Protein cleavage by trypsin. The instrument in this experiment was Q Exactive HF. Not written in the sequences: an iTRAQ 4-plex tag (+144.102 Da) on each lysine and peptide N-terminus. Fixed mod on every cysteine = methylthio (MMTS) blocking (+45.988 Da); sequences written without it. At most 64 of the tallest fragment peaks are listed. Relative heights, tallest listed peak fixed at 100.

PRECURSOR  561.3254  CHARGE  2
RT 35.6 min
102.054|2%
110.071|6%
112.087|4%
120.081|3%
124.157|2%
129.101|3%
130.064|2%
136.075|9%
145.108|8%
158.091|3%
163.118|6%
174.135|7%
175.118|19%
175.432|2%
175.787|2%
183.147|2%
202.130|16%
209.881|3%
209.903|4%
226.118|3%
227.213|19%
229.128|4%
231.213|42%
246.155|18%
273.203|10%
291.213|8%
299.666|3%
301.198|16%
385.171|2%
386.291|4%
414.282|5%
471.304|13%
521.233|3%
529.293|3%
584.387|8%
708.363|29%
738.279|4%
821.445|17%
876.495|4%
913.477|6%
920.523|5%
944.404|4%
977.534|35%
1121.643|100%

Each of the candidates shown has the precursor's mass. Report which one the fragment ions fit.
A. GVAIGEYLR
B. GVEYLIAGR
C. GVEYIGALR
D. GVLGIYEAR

Choice D (GVLGIYEAR). Looking at matched b and y ions, we get 5 for A, 5 for B, 5 for C and 11 for D.

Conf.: 0.99
Labelled peaks: 102.054 -> imm. E | 112.087 -> imm. R-NH3 | 136.075 -> imm. Y | 145.108 -> tag ion | 158.091 -> y1-NH3 | 174.135 -> a1 | 175.118 -> y1 | 202.130 -> b1 | 229.128 -> y2-NH3 | 246.155 -> y2 | 273.203 -> a2 | 301.198 -> b2 | 386.291 -> a3 | 414.282 -> b3 | 471.304 -> b4 | 521.233 -> y4-NH3 | 584.387 -> b5 | 708.363 -> y6 | 821.445 -> y7 | 876.495 -> b7 | 920.523 -> y8 | 1121.643 -> p